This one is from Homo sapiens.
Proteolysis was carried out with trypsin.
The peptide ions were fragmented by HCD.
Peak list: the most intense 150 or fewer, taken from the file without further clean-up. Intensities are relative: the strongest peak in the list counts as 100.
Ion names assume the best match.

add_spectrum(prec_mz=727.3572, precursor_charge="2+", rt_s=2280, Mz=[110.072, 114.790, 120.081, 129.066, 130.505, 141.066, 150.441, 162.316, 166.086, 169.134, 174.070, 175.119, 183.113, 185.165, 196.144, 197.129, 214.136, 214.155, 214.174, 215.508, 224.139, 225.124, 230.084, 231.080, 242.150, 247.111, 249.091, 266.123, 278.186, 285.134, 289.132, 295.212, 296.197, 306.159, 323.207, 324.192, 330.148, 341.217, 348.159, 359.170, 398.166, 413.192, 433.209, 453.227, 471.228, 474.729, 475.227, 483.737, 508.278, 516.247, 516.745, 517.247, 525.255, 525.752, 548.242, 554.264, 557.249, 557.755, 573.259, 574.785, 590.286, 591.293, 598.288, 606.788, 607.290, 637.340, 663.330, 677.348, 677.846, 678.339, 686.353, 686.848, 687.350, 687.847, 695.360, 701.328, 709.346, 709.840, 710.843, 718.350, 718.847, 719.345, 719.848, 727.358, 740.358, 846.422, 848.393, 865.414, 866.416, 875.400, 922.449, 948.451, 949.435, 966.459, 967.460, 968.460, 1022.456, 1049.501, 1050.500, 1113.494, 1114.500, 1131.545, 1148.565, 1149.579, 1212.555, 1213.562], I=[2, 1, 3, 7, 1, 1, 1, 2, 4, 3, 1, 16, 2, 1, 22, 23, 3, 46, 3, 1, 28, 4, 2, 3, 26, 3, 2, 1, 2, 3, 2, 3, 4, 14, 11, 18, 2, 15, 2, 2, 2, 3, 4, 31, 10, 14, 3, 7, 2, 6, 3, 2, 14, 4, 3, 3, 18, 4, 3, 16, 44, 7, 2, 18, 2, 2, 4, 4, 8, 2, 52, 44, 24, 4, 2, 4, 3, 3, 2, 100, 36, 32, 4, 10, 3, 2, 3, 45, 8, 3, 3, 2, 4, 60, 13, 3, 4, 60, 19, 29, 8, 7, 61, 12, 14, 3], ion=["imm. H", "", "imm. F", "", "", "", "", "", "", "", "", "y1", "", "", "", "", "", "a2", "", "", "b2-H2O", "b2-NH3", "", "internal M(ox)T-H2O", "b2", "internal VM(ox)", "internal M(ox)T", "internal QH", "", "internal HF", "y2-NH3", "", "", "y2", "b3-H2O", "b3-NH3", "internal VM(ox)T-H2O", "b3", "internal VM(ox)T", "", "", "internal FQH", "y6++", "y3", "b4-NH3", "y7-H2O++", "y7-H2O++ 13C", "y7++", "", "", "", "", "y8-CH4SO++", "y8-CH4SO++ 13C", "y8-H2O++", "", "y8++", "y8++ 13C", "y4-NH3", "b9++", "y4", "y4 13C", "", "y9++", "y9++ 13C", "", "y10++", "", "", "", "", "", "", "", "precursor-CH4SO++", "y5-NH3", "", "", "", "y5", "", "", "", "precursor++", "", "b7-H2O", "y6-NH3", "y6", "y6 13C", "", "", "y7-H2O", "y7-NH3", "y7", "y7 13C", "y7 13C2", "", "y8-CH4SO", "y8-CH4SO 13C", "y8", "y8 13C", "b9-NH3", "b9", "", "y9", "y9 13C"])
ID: QLVM(ox)TFQHFMR
Probability: 99%
Molecular formula: C65H100N18O16S2 | Calculated monoisotopic mass: 1452.7006 Da | Mass error: -0.5 ppm | Protein match: Histone-lysine N-methyltransferase SMYD3 (SMYD3, Q9H7B4) | Stretches of unproven order: none